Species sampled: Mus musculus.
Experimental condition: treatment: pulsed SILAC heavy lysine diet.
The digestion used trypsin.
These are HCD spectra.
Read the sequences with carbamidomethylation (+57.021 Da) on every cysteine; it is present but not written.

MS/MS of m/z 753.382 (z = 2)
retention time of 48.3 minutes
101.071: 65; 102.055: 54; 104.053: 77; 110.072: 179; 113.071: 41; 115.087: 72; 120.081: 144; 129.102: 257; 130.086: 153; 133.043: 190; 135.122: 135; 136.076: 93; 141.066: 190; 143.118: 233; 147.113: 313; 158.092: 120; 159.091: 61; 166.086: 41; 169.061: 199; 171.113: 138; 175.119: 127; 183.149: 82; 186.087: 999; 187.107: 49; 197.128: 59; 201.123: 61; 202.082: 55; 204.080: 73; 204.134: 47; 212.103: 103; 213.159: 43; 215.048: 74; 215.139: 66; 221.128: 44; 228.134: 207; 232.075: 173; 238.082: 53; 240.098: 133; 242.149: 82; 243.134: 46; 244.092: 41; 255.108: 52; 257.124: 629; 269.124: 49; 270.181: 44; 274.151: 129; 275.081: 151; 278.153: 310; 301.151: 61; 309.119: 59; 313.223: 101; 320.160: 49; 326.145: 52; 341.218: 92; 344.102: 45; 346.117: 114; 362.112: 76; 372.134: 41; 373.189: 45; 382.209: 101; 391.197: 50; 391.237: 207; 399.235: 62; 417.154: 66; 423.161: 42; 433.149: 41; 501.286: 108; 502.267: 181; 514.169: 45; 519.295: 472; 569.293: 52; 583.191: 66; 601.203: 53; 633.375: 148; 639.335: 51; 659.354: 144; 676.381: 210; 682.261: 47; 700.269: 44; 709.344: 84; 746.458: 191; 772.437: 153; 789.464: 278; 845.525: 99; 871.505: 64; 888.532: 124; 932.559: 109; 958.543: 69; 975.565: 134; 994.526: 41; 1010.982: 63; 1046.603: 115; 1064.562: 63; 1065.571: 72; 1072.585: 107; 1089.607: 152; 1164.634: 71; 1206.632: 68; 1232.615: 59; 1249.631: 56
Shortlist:
1. ANACNSVIR(+0.98)QLMK, probability 0.90
Calculated mass: 1504.7490 Da
Backbone bonds with an ion: 11 of 12
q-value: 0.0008
From protein: Sarcoplasmic/endoplasmic reticulum calcium ATPase 1 (Atp2a1, Q8R429)
Position in protein: 468-480
Species: Mus musculus
Annotation:
m/z 147.113: y1
m/z 278.153: y2
m/z 391.237: y3
m/z 519.295: y4
m/z 676.381: y5
m/z 789.464: y6
m/z 888.532: y7
m/z 975.565: y8
m/z 1089.607: y9
m/z 1249.631: y10
m/z 186.087: b2
m/z 257.124: b3
m/z 417.154: b4
m/z 129.102: y1-H2O
m/z 130.086: y1-NH3
m/z 501.286: y4-H2O
m/z 502.267: y4-NH3
m/z 659.354: y5-NH3
m/z 772.437: y6-NH3
m/z 871.505: y7-NH3
m/z 958.543: y8-NH3
m/z 1072.585: y9-NH3
m/z 1232.615: y10-NH3
m/z 709.344: y12-NH3++
m/z 169.061: b2-NH3
m/z 240.098: b3-NH3
m/z 514.169: b5-NH3
m/z 601.203: b6-NH3
m/z 700.269: b7-NH3
m/z 158.092: a2
m/z 187.107: int SV
m/z 202.082: int NS
m/z 204.080: int AC-CO
m/z 213.159: int VI
m/z 232.075: int AC
m/z 242.149: int QL
m/z 275.081: int CN
m/z 301.151: int NSV
m/z 344.102: int CNS-H2O
m/z 346.117: int NAC
m/z 362.112: int CNS
m/z 373.189: int QLM
m/z 399.235: int IR(+0.98)Q
m/z 433.149: int ACNS
m/z 101.071: imm(Q)
m/z 104.053: imm(M)
m/z 133.043: imm(C(cam))